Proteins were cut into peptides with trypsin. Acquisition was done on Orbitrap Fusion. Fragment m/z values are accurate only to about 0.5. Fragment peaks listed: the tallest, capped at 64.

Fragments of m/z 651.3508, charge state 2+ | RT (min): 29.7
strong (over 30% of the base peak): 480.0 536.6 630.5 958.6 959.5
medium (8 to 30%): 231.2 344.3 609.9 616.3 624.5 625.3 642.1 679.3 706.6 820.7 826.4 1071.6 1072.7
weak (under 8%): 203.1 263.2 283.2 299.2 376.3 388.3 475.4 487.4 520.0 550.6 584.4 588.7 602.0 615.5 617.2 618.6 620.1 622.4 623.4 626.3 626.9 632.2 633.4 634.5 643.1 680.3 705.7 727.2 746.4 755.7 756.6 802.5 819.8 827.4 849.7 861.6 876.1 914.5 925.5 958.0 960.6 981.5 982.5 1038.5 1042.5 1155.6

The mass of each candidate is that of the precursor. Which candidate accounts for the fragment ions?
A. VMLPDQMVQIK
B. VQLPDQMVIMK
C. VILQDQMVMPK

Answer: A (VMLPDQMVQIK). Matched b and y ions: 15 for A, 2 for B and 2 for C.

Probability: 99%
Labelled peaks: y(8) = 958.6 | y(9)²⁺ = 536.6 | y(8) 13C = 959.5 | y(8)²⁺ = 480.0 | b(2) = 231.2 | y(9) = 1071.6 | b(3) = 344.3 | y(9) 13C = 1072.7 | a(2) = 203.1 | b(10) = 1155.6 | y(6) = 746.4 | b(8) = 914.5 | y(3) = 388.3 | b(9) = 1042.5 | y(4) = 487.4 | y(7) = 861.6